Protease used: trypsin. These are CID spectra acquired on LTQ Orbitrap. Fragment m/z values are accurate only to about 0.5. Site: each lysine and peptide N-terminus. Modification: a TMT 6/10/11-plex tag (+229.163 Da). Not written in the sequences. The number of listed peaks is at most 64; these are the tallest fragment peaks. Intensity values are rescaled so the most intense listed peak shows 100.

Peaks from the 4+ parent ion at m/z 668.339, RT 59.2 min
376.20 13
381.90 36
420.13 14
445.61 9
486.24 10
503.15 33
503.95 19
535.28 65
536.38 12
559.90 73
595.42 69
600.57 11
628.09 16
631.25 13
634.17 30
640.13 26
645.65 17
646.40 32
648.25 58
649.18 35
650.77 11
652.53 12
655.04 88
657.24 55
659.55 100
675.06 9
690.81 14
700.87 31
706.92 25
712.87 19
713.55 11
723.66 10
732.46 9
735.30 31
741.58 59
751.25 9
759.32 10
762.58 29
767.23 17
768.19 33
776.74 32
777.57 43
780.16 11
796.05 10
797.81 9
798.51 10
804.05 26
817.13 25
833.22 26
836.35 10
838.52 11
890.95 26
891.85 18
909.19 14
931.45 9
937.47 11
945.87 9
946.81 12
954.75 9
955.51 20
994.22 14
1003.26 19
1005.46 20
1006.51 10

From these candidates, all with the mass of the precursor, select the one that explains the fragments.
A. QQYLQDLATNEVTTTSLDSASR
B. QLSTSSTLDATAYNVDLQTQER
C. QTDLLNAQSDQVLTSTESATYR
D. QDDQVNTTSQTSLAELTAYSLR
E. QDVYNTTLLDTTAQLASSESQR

Answer: A
The number of matched b and y ions is 17 for A, 4 for B, 0 for C, 0 for D and 4 for E.

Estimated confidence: 0.99
Fragment matches: {"y4": 420.13, "b2": 486.24, "y5": 535.28, "y5 isotope": 536.38, "y6-NH3 or b3-H2O": 631.25, "y12++": 634.17, "y6": 648.25, "y13++": 690.81, "y7": 735.30, "y14++": 741.58, "b4": 762.58, "y15++": 776.74, "b12++": 817.13, "y8": 836.35, "y17++": 890.95, "y9": 937.47, "b6": 1005.46, "b6 isotope": 1006.51}